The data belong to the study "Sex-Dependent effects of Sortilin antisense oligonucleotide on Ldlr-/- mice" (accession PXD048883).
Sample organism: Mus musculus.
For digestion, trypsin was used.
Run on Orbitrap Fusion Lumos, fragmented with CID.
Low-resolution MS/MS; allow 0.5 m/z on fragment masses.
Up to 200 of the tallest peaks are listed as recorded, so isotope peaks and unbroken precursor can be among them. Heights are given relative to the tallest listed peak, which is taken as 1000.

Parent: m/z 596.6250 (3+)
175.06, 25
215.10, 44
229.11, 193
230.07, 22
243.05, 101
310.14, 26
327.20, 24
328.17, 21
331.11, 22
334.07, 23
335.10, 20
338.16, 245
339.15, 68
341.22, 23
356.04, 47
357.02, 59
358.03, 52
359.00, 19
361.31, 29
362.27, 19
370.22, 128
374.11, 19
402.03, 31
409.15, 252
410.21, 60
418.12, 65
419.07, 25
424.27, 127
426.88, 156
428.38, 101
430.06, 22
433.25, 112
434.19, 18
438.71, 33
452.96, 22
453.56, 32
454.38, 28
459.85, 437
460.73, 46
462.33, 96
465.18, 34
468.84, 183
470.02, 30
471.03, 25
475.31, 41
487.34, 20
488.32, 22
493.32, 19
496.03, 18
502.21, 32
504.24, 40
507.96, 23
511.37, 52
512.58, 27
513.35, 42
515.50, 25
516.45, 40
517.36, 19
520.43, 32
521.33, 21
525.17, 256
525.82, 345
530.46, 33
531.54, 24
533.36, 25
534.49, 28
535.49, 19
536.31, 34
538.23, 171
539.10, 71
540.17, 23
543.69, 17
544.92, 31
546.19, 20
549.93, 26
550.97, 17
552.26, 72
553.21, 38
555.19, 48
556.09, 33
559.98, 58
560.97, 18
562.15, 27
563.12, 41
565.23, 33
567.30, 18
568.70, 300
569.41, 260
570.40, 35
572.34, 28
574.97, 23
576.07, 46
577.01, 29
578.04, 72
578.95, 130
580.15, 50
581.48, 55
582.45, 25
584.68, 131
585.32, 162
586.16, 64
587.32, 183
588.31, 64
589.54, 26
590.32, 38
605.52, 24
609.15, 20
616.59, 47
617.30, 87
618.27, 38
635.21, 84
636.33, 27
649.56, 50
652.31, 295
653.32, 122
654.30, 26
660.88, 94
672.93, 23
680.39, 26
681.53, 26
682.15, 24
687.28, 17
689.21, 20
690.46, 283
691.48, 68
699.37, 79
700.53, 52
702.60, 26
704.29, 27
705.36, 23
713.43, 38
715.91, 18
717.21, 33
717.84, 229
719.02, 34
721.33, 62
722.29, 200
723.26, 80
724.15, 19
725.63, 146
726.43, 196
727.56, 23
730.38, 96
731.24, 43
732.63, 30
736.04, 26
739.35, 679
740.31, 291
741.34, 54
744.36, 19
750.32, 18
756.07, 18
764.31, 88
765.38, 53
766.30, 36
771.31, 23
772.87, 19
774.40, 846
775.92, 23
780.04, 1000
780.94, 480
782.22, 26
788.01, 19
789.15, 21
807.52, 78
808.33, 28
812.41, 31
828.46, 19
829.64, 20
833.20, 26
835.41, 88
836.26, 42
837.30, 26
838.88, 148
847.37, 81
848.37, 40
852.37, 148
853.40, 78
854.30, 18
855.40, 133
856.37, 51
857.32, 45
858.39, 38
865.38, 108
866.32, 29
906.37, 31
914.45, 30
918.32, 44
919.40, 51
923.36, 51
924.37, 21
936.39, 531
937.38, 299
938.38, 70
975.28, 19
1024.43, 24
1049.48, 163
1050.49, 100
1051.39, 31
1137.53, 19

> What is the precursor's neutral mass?
The m/z less the proton mass (1.00728), all multiplied by 3, is 1786.853 Da.

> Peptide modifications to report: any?
No modification to report.

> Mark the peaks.
- 175.06: y1
- 338.16: y2
- 370.22: y6²⁺
- 409.15: y3
- 410.21: y3+i
- 424.27: b7-H2O²⁺
- 426.88: y7²⁺
- 433.25: b7²⁺
- 459.85: b8-H2O²⁺
- 462.33: y8²⁺
- 468.84: b8²⁺
- 502.21: b4
- 525.17: b9²⁺
- 538.23: y4
- 539.10: y4+i
- 568.70: b10²⁺
- 617.30: b5
- 618.27: b5+i
- 652.31: y5
- 653.32: y5+i
- 690.46: b12²⁺
- 722.29: y6-NH3
- 723.26: y6-NH3+i
- 739.35: y6
- 740.31: y6+i
- 764.31: b6
- 765.38: b6+i
- 835.41: y7-NH3
- 836.26: y7-NH3+i
- 847.37: b7-H2O
- 852.37: y7
- 853.40: y7+i
- 865.38: b7
- 866.32: b7+i
- 936.39: b8
- 937.38: b8+i
- 1024.43: y9
- 1049.48: b9
- 1050.49: b9+i

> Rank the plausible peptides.
PLYQDFTAISNEAYR
Reliability: 99%
Alternative assignments: none in contention

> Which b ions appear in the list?
b4, b5, b6, b7, b8, b9, b10 and b12.

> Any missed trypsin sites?
The peptide contains none.

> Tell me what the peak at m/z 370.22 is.
m/z 370.22 represents y6²⁺, namely the last 6 residues (SNEAYR), charge 2+.